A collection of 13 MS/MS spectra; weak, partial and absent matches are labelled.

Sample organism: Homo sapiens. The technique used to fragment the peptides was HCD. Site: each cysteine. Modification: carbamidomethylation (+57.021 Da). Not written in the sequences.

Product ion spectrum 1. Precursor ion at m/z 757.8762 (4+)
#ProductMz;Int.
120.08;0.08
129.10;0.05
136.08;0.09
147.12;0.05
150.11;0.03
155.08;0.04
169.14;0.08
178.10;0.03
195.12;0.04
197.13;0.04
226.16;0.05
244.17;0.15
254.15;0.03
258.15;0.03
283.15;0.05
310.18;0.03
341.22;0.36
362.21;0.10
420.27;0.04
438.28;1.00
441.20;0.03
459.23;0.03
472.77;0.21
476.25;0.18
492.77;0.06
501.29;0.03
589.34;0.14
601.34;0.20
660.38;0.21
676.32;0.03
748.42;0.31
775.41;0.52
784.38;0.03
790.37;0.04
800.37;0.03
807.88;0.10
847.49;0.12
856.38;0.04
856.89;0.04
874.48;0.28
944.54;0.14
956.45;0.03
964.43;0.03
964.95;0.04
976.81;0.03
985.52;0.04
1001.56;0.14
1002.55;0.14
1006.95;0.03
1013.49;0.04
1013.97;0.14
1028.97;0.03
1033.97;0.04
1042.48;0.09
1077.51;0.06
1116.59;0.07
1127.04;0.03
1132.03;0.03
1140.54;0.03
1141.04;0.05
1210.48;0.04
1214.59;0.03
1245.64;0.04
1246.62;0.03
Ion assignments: [(147.12, "y1"), (244.17, "y2"), (341.22, "y3"), (438.28, "y4"), (601.34, "y5"), (748.42, "y6"), (847.49, "y7"), (944.54, "y8"), (472.77, "y8²⁺"), (1001.56, "y9"), (1116.59, "y10"), (1245.64, "y11"), (129.10, "y1-H2O"), (226.16, "y2-H2O"), (420.27, "y4-H2O"), (492.77, "y9-NH3²⁺"), (985.52, "y17-NH3²⁺"), (155.08, "internal GP"), (169.14, "internal PV-CO"), (195.12, "internal PP"), (197.13, "internal PV"), (254.15, "internal GPV"), (120.08, "immonium F"), (136.08, "immonium Y")]
Top candidate: (carb)-VWLANGAAESRGLRVCEDGPVFYPPPK
Est. probability: 90%
Theoretical neutral mass: 3027.5025 Da
Protein: Ribonuclease T2 (RNASET2, O00584)
Taxon: Homo sapiens
Neutral mass: 3027.476 Da
Order not fixed by the main ion series: V1-C16

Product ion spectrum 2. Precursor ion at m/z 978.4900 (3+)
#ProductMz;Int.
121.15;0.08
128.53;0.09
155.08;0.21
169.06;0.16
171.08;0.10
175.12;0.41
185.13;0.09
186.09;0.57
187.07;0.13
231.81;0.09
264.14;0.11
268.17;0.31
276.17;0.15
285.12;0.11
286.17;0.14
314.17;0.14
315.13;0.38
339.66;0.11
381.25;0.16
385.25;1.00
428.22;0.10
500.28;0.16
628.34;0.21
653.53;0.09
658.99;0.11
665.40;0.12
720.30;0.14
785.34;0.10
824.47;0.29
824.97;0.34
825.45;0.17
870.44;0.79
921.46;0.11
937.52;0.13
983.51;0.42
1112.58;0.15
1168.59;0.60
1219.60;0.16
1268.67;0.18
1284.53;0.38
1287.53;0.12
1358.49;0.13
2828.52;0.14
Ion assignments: [(175.12, "y1"), (385.25, "y3"), (500.28, "y4"), (628.34, "y5"), (870.44, "y7"), (983.51, "y8"), (1168.59, "y10"), (824.47, "y15²⁺"), (155.08, "internal PG"), (186.09, "internal GQ"), (187.07, "internal Q(deam)G"), (268.17, "internal PGL"), (381.25, "internal PGLL"), (824.97, "y15²⁺ isotope")]
Top candidate: AQ(deam)GLCIPCQAGEPGLLVGQINQQDPLR
Est. probability: 35%
Alternative assignments: AQGLCIPCQ(deam)AGEPGLLVGQINQQDPLR (confidence 25%); AQGLCIPCQAGEPGLLVGQ(deam)INQQDPLR (confidence 15%); AQGLCIPCQAGEPGLLVGQINQQDPLR with an M+1 precursor (confidence 10%)
Protein: Long-chain fatty acid transport protein 1 (SLC27A1, Q6PCB7)
Taxon: Homo sapiens
Neutral mass: 2932.448 Da

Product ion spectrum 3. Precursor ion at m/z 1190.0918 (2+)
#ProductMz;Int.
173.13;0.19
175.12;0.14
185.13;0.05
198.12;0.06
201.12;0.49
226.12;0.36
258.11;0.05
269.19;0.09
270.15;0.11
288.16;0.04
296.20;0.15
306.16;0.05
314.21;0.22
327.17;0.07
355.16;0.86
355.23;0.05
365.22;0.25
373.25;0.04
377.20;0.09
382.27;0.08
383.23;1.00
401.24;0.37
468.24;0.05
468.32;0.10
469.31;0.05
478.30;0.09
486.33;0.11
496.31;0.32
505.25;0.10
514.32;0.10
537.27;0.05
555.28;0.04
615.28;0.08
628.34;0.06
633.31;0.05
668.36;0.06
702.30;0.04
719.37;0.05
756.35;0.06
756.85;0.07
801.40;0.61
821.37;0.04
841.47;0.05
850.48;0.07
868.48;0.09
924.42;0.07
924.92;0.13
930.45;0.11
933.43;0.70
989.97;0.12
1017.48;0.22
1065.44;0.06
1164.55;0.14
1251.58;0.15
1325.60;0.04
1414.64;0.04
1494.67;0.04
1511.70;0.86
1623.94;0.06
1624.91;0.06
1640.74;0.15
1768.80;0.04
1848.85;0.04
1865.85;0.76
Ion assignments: [(175.12, "y1"), (306.16, "y2"), (377.20, "y3"), (505.25, "y4"), (633.31, "y5"), (801.40, "y7"), (930.45, "y8"), (1017.48, "y9"), (1164.55, "y10"), (1251.58, "y11"), (1414.64, "y12"), (1511.70, "y13"), (756.35, "y13²⁺"), (1640.74, "y14"), (1768.80, "y15"), (1865.85, "y16"), (933.43, "y16²⁺"), (989.97, "y17²⁺"), (201.12, "b2"), (314.21, "b3"), (401.24, "b4"), (514.32, "b5"), (868.48, "b8"), (1494.67, "y13-NH3"), (924.42, "y16-H2O²⁺"), (924.92, "y16-NH3²⁺"), (296.20, "b3-H2O"), (383.23, "b4-H2O"), (496.31, "b5-H2O"), (173.13, "a2"), (373.25, "a4"), (486.33, "a5"), (198.12, "internal PQ-CO"), (226.12, "internal PQ"), (258.11, "internal QE"), (355.16, "internal PQE"), (468.24, "internal LPQE"), (615.28, "internal PQEPY"), (756.85, "y13²⁺ isotope")]
Top candidate: SLLSLPQEPYSFSEPAQQAMR
Est. probability: 99%
Theoretical neutral mass: 2378.1576 Da
Protein: Lysosomal alpha-glucosidase (GAA, P10253)
Taxon: Homo sapiens
Neutral mass: 2378.169 Da
Order not fixed by the main ion series: S1-L2, P15-A16

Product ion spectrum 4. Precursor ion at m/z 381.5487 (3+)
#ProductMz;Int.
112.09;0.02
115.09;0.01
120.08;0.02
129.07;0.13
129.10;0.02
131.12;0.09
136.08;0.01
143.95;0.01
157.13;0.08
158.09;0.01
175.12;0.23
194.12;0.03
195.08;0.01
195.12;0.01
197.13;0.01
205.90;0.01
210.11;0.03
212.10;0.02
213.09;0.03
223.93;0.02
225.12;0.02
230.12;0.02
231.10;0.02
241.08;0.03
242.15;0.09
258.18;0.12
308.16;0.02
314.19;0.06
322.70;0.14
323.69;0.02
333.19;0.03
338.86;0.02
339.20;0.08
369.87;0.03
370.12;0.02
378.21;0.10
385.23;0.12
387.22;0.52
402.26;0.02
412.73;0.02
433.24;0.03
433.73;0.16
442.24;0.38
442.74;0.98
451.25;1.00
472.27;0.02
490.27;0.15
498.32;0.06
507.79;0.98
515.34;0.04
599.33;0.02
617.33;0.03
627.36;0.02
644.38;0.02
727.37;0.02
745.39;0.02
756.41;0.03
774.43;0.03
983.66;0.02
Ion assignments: [(175.12, "y1"), (402.26, "y3"), (515.34, "y4"), (258.18, "y4²⁺"), (644.38, "y5"), (322.70, "y5²⁺"), (387.22, "y6²⁺"), (451.25, "y7²⁺"), (507.79, "y8²⁺"), (338.86, "y8³⁺"), (242.15, "b2"), (158.09, "y1-NH3"), (314.19, "y2-NH3"), (385.23, "y3-NH3"), (498.32, "y4-NH3"), (627.36, "y5-NH3"), (756.41, "y6-NH3"), (378.21, "y6-H2O²⁺"), (442.24, "y7-H2O²⁺"), (442.74, "y7-NH3²⁺"), (225.12, "b2-NH3"), (112.09, "immonium R-NH3")]
Top candidate: QLQEELARR
Est. probability: 99%
Theoretical neutral mass: 1141.6204 Da
Neutral mass: 1141.624 Da
Order not fixed by the main ion series: A7-R8

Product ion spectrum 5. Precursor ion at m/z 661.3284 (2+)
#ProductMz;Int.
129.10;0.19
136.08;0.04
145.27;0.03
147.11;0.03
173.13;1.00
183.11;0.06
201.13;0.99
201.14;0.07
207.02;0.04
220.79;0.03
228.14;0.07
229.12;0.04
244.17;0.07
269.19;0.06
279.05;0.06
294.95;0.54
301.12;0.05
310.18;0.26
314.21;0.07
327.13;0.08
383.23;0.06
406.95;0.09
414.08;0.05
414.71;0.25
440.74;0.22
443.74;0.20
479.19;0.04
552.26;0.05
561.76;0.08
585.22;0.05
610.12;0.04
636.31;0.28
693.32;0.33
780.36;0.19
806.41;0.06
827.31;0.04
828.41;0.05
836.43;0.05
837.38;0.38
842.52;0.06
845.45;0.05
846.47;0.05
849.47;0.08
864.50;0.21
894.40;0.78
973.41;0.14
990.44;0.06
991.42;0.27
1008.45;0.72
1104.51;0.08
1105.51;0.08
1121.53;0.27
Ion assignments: [(147.11, "y1"), (310.18, "y2"), (636.31, "y6"), (693.32, "y7"), (780.36, "y8"), (837.38, "y9"), (894.40, "y10"), (1008.45, "y11"), (1121.53, "y12"), (201.13, "b2"), (314.21, "b3"), (129.10, "y1-H2O"), (990.44, "y11-H2O"), (991.42, "y11-NH3"), (1104.51, "y12-NH3"), (552.26, "y12-H2O²⁺"), (183.11, "b2-H2O"), (173.13, "a2"), (228.14, "internal LN"), (327.13, "internal PGGD"), (136.08, "immonium Y"), (1105.51, "y12-NH3 isotope")]
Top candidate: SLLNGGSGPGGDYK
Est. probability: 99%
Theoretical neutral mass: 1320.6310 Da
Protein: Neurofilament medium polypeptide (NEFM, P07197)
Taxon: Homo sapiens
Neutral mass: 1320.642 Da
Order not fixed by the main ion series: S1-L2, P9-D12

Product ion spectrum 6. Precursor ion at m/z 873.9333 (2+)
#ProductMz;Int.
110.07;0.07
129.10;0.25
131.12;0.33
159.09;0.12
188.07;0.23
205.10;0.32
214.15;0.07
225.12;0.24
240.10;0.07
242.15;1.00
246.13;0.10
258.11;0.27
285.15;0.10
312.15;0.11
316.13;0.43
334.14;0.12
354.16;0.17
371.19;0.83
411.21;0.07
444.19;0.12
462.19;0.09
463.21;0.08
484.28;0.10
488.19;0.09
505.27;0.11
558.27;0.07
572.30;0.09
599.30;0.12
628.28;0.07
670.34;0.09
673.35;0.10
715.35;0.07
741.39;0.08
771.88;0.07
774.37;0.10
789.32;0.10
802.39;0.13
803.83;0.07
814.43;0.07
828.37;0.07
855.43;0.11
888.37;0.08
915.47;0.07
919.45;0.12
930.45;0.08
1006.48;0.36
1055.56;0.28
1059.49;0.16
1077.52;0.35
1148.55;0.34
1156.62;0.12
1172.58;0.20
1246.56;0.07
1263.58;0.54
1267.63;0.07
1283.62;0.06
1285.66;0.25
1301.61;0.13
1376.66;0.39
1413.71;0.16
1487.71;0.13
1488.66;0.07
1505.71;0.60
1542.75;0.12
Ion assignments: [(205.10, "y1"), (334.14, "y2"), (462.19, "y3"), (919.45, "y7"), (1006.48, "y8"), (1077.52, "y9"), (1148.55, "y10"), (1263.58, "y11"), (1376.66, "y12"), (1505.71, "y13"), (242.15, "b2"), (371.19, "b3"), (484.28, "b4"), (599.30, "b5"), (670.34, "b6"), (1055.56, "b10"), (1156.62, "b11"), (1285.66, "b12"), (1413.71, "b13"), (1542.75, "b14"), (771.88, "b14²⁺"), (316.13, "y2-H2O"), (444.19, "y3-H2O"), (1246.56, "y11-NH3"), (1487.71, "y13-H2O"), (225.12, "b2-NH3"), (354.16, "b3-NH3"), (214.15, "a2"), (240.10, "internal QE-H2O"), (258.11, "internal QE"), (488.19, "internal TEQE"), (159.09, "immonium W")]
Top candidate: LQELDAASKVTEQEW
Est. probability: 99%
Theoretical neutral mass: 1745.8472 Da
Protein: Clathrin light chain B (CLTB, P09497)
Taxon: Homo sapiens
Neutral mass: 1745.852 Da
Order not fixed by the main ion series: L1-Q2, K9-V10

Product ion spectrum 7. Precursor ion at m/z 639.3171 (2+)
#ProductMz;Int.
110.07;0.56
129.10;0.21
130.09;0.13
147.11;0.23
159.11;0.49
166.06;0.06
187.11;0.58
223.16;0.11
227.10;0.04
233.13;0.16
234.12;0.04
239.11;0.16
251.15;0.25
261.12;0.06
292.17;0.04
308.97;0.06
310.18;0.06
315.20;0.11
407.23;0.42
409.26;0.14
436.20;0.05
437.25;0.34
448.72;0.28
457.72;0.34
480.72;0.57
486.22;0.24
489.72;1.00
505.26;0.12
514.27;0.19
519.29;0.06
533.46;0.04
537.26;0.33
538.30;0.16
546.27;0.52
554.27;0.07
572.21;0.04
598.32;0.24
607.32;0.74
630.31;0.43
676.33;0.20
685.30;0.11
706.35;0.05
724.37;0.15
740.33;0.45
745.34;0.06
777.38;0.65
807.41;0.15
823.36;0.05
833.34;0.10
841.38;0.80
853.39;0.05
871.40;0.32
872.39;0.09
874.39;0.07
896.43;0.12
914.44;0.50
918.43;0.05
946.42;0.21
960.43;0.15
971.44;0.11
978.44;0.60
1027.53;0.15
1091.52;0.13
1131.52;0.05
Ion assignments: [(147.11, "y1"), (310.18, "y2"), (407.23, "y3"), (740.33, "y6"), (841.38, "y7"), (978.44, "y8"), (489.72, "y8²⁺"), (1091.52, "y9"), (546.27, "y9²⁺"), (187.11, "b2"), (437.25, "b4"), (538.30, "b5"), (724.37, "b7"), (871.40, "b8"), (436.20, "b8²⁺"), (1131.52, "b10"), (129.10, "y1-H2O"), (130.09, "y1-NH3"), (292.17, "y2-H2O"), (676.33, "y6-CH4SO"), (777.38, "y7-CH4SO"), (823.36, "y7-H2O"), (914.44, "y8-CH4SO"), (960.43, "y8-H2O"), (457.72, "y8-CH4SO²⁺"), (480.72, "y8-H2O²⁺"), (1027.53, "y9-CH4SO"), (514.27, "y9-CH4SO²⁺"), (537.26, "y9-H2O²⁺"), (706.35, "b7-H2O"), (807.41, "b8-CH4SO"), (853.39, "b8-H2O"), (159.11, "a2"), (409.26, "a4"), (607.32, "p-CH4SO²⁺"), (630.31, "p-H2O²⁺"), (223.16, "internal IH-CO"), (233.13, "internal PY-CO"), (239.11, "internal HT"), (251.15, "internal IH"), (261.12, "internal PY"), (110.07, "immonium H")]
Top candidate: SVIHTGEM(ox)PYK
Est. probability: 99%
Theoretical neutral mass: 1276.6122 Da
Protein: Zinc finger protein 550 (ZNF550, Q7Z398)
Taxon: Homo sapiens
Neutral mass: 1276.620 Da
Order not fixed by the main ion series: S1-V2, G6-E7

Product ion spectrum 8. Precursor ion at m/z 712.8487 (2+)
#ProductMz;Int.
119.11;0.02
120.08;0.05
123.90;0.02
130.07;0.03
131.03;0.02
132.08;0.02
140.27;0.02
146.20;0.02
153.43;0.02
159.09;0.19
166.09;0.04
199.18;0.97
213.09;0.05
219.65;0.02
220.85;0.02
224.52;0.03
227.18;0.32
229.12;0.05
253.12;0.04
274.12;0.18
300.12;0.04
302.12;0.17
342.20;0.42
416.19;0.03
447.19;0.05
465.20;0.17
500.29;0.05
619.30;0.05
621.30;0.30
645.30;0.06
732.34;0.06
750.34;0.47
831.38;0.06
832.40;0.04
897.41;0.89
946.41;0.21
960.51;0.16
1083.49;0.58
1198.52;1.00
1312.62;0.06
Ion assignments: [(166.09, "y1"), (253.12, "y2"), (465.20, "y4"), (621.30, "y5"), (750.34, "y6"), (897.41, "y7"), (1083.49, "y8"), (1198.52, "y9"), (227.18, "b2"), (342.20, "b3"), (960.51, "b7"), (447.19, "y4-H2O"), (732.34, "y6-H2O"), (199.18, "a2"), (213.09, "internal PD"), (229.12, "internal LD"), (274.12, "internal DW-CO"), (300.12, "internal PDS"), (302.12, "internal DW"), (619.30, "internal WFER"), (120.08, "immonium F"), (159.09, "immonium W")]
Top candidate: LLDWFERPDSF
Est. probability: 99%
Theoretical neutral mass: 1423.6772 Da
Protein: Serine/threonine-protein kinase pim-1 (PIM1, P11309)
Taxon: Homo sapiens
Neutral mass: 1423.683 Da
Order not fixed by the main ion series: P8-D9

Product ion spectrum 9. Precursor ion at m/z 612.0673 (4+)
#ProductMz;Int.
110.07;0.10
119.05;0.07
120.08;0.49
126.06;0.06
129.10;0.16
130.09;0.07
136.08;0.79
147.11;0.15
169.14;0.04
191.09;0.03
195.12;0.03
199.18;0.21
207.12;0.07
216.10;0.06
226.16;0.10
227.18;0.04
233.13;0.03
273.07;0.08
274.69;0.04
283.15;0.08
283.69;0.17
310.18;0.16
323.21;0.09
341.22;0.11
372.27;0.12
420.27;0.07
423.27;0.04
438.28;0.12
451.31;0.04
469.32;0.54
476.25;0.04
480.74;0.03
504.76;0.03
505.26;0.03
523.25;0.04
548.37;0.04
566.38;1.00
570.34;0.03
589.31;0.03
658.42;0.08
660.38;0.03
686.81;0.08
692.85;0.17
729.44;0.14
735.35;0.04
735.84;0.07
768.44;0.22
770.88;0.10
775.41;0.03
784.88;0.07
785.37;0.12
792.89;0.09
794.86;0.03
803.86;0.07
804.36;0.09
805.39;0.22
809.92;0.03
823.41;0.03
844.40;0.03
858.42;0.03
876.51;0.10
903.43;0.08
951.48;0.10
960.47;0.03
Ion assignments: [(147.11, "y1"), (372.27, "y3"), (469.32, "y4"), (566.38, "y5"), (283.69, "y5²⁺"), (729.44, "y6"), (876.51, "y7"), (129.10, "y1-H2O"), (130.09, "y1-NH3"), (451.31, "y4-H2O"), (216.10, "a2"), (195.12, "internal PP"), (226.16, "internal PK"), (323.21, "internal PPK"), (420.27, "internal PPPK"), (120.08, "immonium F"), (136.08, "immonium Y")]
Top candidate: (carb)-AESRGLRVCEDGPVFYPPPKK
Est. probability: 90%
Theoretical neutral mass: 2444.2271 Da
Protein: Ribonuclease T2 (RNASET2, O00584)
Taxon: Homo sapiens
Neutral mass: 2444.240 Da
Order not fixed by the main ion series: A1-V14, P19-K20

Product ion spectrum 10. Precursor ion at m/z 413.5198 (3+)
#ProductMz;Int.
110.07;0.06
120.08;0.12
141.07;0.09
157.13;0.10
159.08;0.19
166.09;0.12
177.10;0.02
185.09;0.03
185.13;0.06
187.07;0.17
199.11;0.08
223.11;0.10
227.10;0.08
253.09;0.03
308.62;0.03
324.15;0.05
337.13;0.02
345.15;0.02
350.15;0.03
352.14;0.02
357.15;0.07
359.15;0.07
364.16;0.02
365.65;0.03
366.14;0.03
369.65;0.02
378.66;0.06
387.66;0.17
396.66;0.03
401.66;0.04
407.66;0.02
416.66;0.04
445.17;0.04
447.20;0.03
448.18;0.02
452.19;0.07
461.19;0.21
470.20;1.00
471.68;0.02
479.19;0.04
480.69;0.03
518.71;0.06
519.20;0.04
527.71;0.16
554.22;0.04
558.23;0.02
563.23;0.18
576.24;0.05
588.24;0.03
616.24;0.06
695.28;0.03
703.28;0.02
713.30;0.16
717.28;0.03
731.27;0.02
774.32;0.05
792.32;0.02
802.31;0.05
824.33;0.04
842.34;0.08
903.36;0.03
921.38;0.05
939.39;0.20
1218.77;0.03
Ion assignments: [(166.09, "y1"), (223.11, "y2"), (324.15, "y3"), (576.24, "y5"), (713.30, "y6"), (357.15, "y6²⁺"), (842.34, "y7"), (939.39, "y8"), (470.20, "y8²⁺"), (527.71, "y9²⁺"), (352.14, "y9³⁺"), (563.23, "y10²⁺"), (185.13, "b2"), (558.23, "y5-H2O"), (695.28, "y6-H2O"), (824.33, "y7-H2O"), (921.38, "y8-H2O"), (461.19, "y8-H2O²⁺"), (518.71, "y9-H2O²⁺"), (554.22, "y10-H2O²⁺"), (157.13, "a2"), (141.07, "internal TG-H2O"), (159.08, "internal TG"), (187.07, "internal AD"), (199.11, "internal PE-CO"), (227.10, "internal PE"), (253.09, "internal HD"), (364.16, "internal PEH"), (479.19, "internal DPEH"), (616.24, "internal PEHDH"), (110.07, "immonium H"), (120.08, "immonium F")]
Top candidate: IADPEHDHTGF
Est. probability: 99%
Theoretical neutral mass: 1237.5364 Da
Protein: Mitogen-activated protein kinase 3 (MAPK3, P27361)
Taxon: Homo sapiens
Neutral mass: 1237.538 Da
Order not fixed by the main ion series: D7-H8

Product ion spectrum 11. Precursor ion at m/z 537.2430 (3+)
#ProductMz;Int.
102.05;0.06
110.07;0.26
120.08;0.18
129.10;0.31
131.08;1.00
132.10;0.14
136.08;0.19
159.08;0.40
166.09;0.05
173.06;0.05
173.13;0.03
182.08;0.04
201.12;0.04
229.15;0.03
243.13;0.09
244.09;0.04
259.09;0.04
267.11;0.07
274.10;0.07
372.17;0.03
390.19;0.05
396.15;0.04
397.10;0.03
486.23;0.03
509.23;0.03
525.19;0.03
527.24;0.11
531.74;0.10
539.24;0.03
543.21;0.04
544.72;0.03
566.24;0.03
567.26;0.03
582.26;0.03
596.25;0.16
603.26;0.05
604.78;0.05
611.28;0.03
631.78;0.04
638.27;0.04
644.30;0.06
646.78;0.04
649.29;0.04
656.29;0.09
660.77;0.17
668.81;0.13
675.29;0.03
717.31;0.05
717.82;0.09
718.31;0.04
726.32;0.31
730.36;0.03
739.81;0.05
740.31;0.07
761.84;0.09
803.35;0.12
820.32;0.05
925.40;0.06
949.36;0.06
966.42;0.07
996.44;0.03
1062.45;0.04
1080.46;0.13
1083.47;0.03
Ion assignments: [(132.10, "y1"), (390.19, "y3"), (527.24, "y4"), (656.29, "y5"), (803.35, "y6"), (966.42, "y7"), (1080.46, "y8"), (604.78, "y9²⁺"), (668.81, "y11²⁺"), (726.32, "y12²⁺"), (761.84, "y13²⁺"), (159.08, "b2"), (274.10, "b3"), (644.30, "b7"), (1083.47, "b10"), (675.29, "b12²⁺"), (739.81, "b13²⁺"), (243.13, "y2-H2O"), (1062.45, "y8-H2O"), (717.31, "y12-H2O²⁺"), (717.82, "y12-NH3²⁺"), (131.08, "a2"), (173.06, "internal DG"), (244.09, "internal ADG"), (259.09, "internal EE"), (267.11, "internal EH"), (525.19, "internal EHEE"), (102.05, "immonium E"), (110.07, "immonium H"), (120.08, "immonium F"), (136.08, "immonium Y"), (740.31, "b13²⁺ isotope")]
Top candidate: SADGAKNYFEHEEL
Est. probability: 99%
Theoretical neutral mass: 1608.7056 Da
Protein: Optineurin (OPTN, Q96CV9)
Taxon: Homo sapiens
Neutral mass: 1608.707 Da
Order not fixed by the main ion series: G4-A5

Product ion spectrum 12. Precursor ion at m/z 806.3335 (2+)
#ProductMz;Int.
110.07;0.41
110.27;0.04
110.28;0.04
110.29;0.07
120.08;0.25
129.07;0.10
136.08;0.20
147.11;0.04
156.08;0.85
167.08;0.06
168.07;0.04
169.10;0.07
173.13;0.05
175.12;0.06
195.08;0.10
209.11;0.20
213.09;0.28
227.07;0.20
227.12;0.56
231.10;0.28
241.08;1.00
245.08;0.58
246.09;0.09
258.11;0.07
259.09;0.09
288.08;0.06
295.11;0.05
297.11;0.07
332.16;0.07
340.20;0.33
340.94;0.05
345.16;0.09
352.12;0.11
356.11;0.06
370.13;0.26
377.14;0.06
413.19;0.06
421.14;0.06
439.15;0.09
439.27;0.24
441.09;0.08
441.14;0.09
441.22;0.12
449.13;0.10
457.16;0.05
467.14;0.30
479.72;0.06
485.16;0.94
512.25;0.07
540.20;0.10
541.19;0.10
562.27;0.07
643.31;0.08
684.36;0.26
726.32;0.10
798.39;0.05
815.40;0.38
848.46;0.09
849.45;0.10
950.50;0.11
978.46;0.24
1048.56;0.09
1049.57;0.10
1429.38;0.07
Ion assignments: [(156.08, "y1"), (227.12, "y2"), (340.20, "y3"), (439.27, "y4"), (684.36, "y6"), (815.40, "y7"), (978.46, "y8"), (259.09, "b2"), (209.11, "y2-H2O"), (241.08, "b2-H2O"), (370.13, "b3-H2O"), (485.16, "b4-H2O"), (231.10, "a2"), (227.07, "internal ED-H2O"), (245.08, "internal ED"), (246.09, "internal MN"), (295.11, "internal MY"), (345.16, "internal NMV"), (540.20, "internal MYMN"), (541.19, "internal DMYM"), (110.07, "immonium H"), (136.08, "immonium Y")]
Top candidate: EEEDMYMNMVLAH
Est. probability: 99%
Theoretical neutral mass: 1610.6415 Da
Protein: TBC1 domain family member 23 (TBC1D23, Q9NUY8)
Taxon: Homo sapiens
Neutral mass: 1610.652 Da
Order not fixed by the main ion series: E3-M5, N8-M9

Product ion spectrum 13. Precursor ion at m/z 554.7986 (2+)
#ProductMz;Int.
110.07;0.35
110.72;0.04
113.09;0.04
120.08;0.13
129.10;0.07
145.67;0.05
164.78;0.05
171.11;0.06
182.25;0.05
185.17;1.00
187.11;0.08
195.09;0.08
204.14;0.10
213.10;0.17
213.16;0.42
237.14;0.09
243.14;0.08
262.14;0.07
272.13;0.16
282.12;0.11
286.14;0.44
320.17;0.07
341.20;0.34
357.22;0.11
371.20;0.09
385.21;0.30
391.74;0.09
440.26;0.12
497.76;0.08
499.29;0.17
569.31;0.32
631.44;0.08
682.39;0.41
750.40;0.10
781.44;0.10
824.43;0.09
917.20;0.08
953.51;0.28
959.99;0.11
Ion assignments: [(204.14, "y2"), (341.20, "y3"), (440.26, "y4"), (569.31, "y5"), (682.39, "y6"), (953.51, "y9"), (129.10, "y1-H2O"), (187.11, "y2-NH3"), (750.40, "b7-H2O"), (272.13, "internal GDV"), (385.21, "internal GDVI"), (110.07, "immonium H")]
Top candidate: (ac)-LGDVIEVHGK
Est. probability: 90%
Theoretical neutral mass: 1107.5924 Da
Protein: Alpha-crystallin B chain (CRYAB, P02511)
Taxon: Homo sapiens
Neutral mass: 1107.583 Da
Order not fixed by the main ion series: G2-V4, G9-K10